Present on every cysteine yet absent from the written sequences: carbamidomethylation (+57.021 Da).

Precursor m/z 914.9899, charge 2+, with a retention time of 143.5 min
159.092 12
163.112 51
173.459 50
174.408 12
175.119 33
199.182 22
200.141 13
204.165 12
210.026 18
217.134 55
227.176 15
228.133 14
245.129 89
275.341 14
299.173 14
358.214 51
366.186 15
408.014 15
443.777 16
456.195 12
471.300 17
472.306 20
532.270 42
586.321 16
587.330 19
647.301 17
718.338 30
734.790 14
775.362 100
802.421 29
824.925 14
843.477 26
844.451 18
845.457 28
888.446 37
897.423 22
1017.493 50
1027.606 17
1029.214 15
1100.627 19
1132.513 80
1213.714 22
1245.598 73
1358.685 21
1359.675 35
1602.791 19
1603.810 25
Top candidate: IIPFILDEIGADIEDR - secure
Formula: C83H133N19O27; Theoretical neutral mass: 1827.9618 Da; Precursor mass error: +1.9 ppm; Backbone bonds with an ion: 11 of 15; From protein: Pyrroline-5-carboxylate reductase 1, mitochondrial (PYCR1, P32322); Protein positions: 74-89; Organism: Homo sapiens; Observed mass: 1827.965 Da; Cleavage: one end was not made by the enzyme; Stretches of unproven order: P3-F4, I13-D15
Marked peaks:
159.092 12 ?
163.112 51 ?
173.459 50 ?
174.408 12 ?
175.119 33 y1
199.182 22 a2
200.141 13 ?
204.165 12 ?
210.026 18 ?
217.134 55 int PF-CO
227.176 15 b2
228.133 14 ?
245.129 89 int PF
275.341 14 ?
299.173 14 ?
358.214 51 int IPF
366.186 15 ?
408.014 15 ?
443.777 16 ?
456.195 12 ?
471.300 17 b4
472.306 20 ?
532.270 42 y4
586.321 16 int PFILD
587.330 19 ?
647.301 17 y5
718.338 30 y6
734.790 14 ?
775.362 100 y7
802.421 29 ?
824.925 14 ?
843.477 26 ?
844.451 18 ?
845.457 28 ?
888.446 37 y8
897.423 22 ?
1017.493 50 y9
1027.606 17 ?
1029.214 15 ?
1100.627 19 ?
1132.513 80 y10
1213.714 22 ?
1245.598 73 y11
1358.685 21 y12
1359.675 35 ?
1602.791 19 y14
1603.810 25 ?

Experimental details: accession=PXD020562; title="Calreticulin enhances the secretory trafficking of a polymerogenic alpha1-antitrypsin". The sample is from Homo sapiens. The sample: strain: Huh7.5; material: hepatoma cells; treatment: transfected with eYFP-ATZ; extract: GFP-Trap pull-down of eYFP-ATZ. The digestion used trypsin. Ions fragmented via HCD.